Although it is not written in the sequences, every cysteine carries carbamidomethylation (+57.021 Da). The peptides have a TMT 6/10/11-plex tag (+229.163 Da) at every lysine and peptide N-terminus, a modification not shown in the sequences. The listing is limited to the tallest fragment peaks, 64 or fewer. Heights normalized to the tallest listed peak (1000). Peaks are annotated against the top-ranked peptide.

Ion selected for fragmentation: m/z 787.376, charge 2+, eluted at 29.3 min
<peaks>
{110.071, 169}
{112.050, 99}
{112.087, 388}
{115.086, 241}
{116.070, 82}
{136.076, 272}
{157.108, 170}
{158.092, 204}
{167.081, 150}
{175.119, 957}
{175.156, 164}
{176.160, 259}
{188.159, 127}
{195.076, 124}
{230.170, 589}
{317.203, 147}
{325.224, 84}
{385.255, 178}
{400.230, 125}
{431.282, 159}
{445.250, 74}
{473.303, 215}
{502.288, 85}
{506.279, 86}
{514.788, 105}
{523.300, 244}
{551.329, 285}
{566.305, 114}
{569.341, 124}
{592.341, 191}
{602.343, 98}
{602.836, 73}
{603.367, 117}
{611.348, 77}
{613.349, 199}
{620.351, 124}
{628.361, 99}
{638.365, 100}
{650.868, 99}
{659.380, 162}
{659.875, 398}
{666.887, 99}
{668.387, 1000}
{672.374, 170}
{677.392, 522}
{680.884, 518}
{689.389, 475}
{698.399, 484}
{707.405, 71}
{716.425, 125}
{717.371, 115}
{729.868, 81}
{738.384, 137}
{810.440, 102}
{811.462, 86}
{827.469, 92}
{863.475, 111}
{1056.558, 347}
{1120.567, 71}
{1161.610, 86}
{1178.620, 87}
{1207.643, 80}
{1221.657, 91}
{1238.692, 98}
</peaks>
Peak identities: 175.119 is y1 +R; 385.255 is y3 +PL; 317.203 is b1 +S; 473.303 is b2 +R; 602.343 is b3 +E; 157.108 is y1-H2O; 158.092 is y1-NH3; 551.329 is y5-H3PO4; 827.469 is b5-H3PO4; 738.384 is parent-H3PO4++; 112.087 is imm R-NH3; 230.170 is tag ion
Peptide candidates:
- SRERS(+79.97)PS(+79.97)PLR [0.99]
Monoisotopic mass: 1572.7378 Da
Intensity explained: 27%
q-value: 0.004
Source protein: Calcium-regulated heat-stable protein 1 (CARHSP1, Q9Y2V2)
Taxon: Homo sapiens
Measured neutral mass: 1572.737 Da

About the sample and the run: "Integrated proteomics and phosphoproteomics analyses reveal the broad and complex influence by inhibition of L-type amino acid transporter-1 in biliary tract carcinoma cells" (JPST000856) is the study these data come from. In terms of species, the sample is from Homo sapiens. Sample conditions: strain: KKU-100; material: biliary tract cancer cells; extract: IMAC phosphopeptide enrichment. Peptides were generated by digestion with trypsin. Data acquired on Q Exactive.